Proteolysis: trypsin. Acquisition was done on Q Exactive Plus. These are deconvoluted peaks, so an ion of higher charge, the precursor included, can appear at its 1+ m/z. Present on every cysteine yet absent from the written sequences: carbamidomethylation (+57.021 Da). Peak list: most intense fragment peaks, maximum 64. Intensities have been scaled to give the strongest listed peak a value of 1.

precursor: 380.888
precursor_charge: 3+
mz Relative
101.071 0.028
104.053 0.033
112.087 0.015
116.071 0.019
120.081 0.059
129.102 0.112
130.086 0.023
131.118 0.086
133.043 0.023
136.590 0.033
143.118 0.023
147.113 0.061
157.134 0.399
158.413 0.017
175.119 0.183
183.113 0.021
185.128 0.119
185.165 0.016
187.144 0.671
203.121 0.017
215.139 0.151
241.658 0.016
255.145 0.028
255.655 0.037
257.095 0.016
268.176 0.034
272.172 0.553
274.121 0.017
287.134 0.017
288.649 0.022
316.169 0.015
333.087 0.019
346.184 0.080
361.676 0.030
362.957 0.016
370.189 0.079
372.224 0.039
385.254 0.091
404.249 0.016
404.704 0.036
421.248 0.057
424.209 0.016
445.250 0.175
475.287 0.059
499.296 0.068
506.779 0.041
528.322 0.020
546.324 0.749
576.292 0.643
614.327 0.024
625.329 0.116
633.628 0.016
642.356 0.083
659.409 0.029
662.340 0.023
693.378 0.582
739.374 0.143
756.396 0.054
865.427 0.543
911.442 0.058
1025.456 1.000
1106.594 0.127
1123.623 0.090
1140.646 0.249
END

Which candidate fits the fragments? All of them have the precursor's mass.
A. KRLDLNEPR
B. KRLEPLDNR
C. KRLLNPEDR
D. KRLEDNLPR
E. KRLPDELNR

Option D. Counting the matched b and y ions gives 4 for A, 3 for B, 2 for C, 9 for D and 2 for E.

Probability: 0.99
Fragment matches:
112.087,imm. R-NH3
136.590,y2++
175.119,y1
255.145,y2-NH3
255.655,b4-NH3++
268.176,b2-NH3
272.172,y2
370.189,b6-NH3++
385.254,y3
499.296,y4
506.779,y8++
614.327,y5
625.329,b5-NH3
642.356,b5
739.374,b6-NH3
756.396,b6
1140.646,p